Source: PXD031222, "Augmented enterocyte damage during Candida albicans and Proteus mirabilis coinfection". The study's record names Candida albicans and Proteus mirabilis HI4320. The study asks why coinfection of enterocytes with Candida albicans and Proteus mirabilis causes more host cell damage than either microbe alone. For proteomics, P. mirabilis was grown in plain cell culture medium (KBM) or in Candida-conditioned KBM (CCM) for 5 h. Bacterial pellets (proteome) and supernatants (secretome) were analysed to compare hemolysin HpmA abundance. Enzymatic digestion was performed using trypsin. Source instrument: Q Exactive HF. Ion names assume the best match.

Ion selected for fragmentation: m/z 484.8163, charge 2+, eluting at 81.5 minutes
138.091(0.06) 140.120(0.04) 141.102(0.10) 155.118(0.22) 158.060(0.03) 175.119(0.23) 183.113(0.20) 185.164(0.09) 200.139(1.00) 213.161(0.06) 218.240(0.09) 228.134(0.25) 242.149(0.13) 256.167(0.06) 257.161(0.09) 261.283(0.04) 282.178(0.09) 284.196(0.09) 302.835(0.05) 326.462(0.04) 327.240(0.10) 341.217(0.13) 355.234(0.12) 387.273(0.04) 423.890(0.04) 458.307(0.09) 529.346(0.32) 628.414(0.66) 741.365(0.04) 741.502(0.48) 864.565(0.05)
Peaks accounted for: y1 +R (175.12), y3 +IV (387.27), y4 +A (458.31), y5 +A (529.35), y6 +V (628.41), y7 +I (741.50), b2 +NL (228.13), b3 +I (341.22), y2-NH3 (257.16), a2 (200.14), internal-IV-CO (185.16), internal-IV (213.16), internal-VAA (242.15), internal-AAI (256.17), internal-IVA (284.20), internal-IVAA (355.23)
Assignment: NLIVAAIVR
Match confidence: 0.99
Next best: none close
Formula: C44H81N13O11; Theoretical neutral mass: 967.6179 Da; Precursor error: +0.2 ppm; Backbone bonds with an ion: 6 of 8; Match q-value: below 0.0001; From protein: RNA-binding protein (PMI3410, B4F2B1); Position in protein: 60-68; Organism: Proteus mirabilis